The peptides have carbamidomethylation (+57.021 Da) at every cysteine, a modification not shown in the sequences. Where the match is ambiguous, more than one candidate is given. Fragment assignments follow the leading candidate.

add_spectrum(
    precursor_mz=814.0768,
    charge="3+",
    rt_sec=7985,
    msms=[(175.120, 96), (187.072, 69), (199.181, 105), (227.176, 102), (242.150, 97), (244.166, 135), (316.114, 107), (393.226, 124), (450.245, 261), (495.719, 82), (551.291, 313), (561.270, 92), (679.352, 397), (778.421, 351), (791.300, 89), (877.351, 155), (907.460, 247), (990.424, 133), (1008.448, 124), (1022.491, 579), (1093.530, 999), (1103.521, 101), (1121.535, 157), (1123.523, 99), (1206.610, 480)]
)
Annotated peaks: 175.120: y1 | 187.072: int(AD) | 199.181: int(IL-CO) | 227.176: int(IL) | 242.150: b2 | 316.114: int(ADE) | 393.226: y3 | 450.245: y4 | 551.291: y5 | 679.352: y6 | 778.421: y7 | 791.300: b6-NH3 | 877.351: b7-H2O | 907.460: y8 | 990.424: b8-H2O | 1008.448: b8 | 1022.491: y9 | 1093.530: y10 | 1103.521: b9-H2O | 1121.535: b9 | 1206.610: y11
Match: QICDQYSILLIADEVQTGFAR
Probability: 99%
Modifications: only the fixed ones
Formula: C107H170N28O35S
Calculated monoisotopic mass: 2439.2104 Da
Precursor mass error: -0.8 ppm
Share of listed intensity explained: 93%
Bond coverage: 13 of 20
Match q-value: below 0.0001
From protein: 4-aminobutyrate aminotransferase apoenzyme (Pden_2338, A1B4I5)
Location: 224-244
Protein's organism: Paracoccus denitrificans
Measured neutral mass: 2439.209 Da

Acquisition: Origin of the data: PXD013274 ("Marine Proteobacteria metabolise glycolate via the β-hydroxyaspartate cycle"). The sample was sourced from Paracoccus denitrificans PD1222. Sample conditions: strain: PD1222; material: cells; time: mid-exponential phase; extract: SDS lysate, tryptic peptides (SP3). The digestion used trypsin. Measurements were performed with Q Exactive as the instrument.